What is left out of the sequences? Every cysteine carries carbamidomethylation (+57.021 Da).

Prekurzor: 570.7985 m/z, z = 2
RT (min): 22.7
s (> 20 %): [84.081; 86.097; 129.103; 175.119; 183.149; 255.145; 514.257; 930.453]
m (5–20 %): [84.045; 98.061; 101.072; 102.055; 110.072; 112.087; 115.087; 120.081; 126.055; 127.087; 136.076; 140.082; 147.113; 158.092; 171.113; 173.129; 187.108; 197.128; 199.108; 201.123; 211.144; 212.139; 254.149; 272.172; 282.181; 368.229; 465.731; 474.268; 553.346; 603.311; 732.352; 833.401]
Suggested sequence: IPPTEEIADR
Certainty: 0.99
Modified residues: none
Molecular formula: C49H81N13O18
Precursor mass error: +0.2 ppm
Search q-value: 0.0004
Observed mass: 1139.582 Da
Order taken from the database: I7-D9
Fragment ions: 86.097 = Imm-L/I; 175.119 = y1; 930.453 = y8; 514.257 = y9(2+); 183.149 = a2; 465.731 = y8(2+); 833.401 = y7; 84.045 = Imm-E-H2O; 158.092 = y1-NH3; 112.087 = Imm-R-NH3; 732.352 = y6; 211.144 = b2; 171.113 = internal PT-CO; 474.268 = y4; 199.108 = internal PT; 102.055 = Imm-E; 603.311 = y5

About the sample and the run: The sample was digested using trypsin. The experiment used HCD for fragmentation.